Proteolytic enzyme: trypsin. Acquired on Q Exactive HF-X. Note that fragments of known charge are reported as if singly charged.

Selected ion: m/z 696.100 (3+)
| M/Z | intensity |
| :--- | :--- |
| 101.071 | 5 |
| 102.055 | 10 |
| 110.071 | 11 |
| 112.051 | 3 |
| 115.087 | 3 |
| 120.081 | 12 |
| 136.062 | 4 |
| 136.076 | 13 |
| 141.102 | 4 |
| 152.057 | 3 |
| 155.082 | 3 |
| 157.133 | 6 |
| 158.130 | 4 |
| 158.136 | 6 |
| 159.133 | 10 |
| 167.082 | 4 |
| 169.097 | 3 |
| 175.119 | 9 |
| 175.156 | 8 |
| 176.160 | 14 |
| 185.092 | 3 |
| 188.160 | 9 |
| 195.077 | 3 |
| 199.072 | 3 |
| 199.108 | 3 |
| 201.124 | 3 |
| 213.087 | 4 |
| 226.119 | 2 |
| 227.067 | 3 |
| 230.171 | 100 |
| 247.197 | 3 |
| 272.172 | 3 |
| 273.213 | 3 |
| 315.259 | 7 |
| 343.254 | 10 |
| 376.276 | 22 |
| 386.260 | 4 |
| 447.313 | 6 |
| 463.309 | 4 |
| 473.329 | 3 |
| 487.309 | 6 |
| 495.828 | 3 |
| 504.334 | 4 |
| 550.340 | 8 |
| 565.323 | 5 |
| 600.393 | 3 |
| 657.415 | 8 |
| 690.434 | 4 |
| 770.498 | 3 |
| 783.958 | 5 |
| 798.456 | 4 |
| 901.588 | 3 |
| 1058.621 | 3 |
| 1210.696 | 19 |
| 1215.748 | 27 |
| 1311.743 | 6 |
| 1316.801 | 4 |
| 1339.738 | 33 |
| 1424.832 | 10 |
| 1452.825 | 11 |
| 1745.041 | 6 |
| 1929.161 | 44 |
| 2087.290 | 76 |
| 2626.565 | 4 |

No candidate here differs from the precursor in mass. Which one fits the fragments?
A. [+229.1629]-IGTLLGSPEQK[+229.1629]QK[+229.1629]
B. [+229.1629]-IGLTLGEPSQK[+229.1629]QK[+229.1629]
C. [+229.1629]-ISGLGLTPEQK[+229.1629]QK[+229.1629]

C, which is [+229.1629]-ISGLGLTPEQK[+229.1629]QK[+229.1629]. Ion types: b and y; matched: 4 for A, 3 for B and 9 for C.

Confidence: confident, 99%
Annotated peaks: [(230.171, "cleaved tag"), (1215.748, "y(6)"), (376.276, "y(1)"), (102.055, "imm(E)"), (343.254, "b(1)"), (657.415, "b(5)"), (315.259, "a(1)"), (487.309, "b(3)"), (101.071, "imm(Q)"), (1316.801, "y(7)"), (504.334, "y(2)"), (770.498, "b(6)"), (600.393, "b(4)")]